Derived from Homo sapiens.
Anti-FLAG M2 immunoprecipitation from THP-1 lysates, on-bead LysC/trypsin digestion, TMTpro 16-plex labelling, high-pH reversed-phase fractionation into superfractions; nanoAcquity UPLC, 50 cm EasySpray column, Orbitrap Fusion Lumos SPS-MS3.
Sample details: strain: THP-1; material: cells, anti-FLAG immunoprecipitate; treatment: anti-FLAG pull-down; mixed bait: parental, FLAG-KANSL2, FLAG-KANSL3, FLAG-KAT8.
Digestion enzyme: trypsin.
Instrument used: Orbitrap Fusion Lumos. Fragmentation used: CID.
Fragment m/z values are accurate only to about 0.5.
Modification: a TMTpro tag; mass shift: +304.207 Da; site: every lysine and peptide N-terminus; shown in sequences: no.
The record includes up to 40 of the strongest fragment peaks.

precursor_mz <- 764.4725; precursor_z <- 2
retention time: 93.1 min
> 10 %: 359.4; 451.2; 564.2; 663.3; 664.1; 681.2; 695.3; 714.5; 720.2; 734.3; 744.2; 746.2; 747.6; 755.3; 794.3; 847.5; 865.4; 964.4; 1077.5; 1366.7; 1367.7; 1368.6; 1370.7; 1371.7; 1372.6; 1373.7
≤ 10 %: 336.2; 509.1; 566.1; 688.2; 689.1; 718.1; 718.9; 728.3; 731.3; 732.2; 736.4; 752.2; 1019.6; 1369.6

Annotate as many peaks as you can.
y1+ (451.2), b2+ (509.1), y2+ (564.2), b3+ (566.1), y3+ (663.3), b4+ (681.2), y4+ (734.3), parent-H2O++ (755.3), b5+ (794.3), y5+ (847.5), b6+ (865.4), b7+ (964.4), y7+ (1019.6), b8+ (1077.5)

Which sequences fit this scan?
{"GFGDLAVLK": "99%"}

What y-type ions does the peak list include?
y1, y2, y3, y4, y5 and y7.

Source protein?
Unconventional myosin-If (MYO1F, O00160), residues 897 to 905 (other genes whose proteins hold it: 1).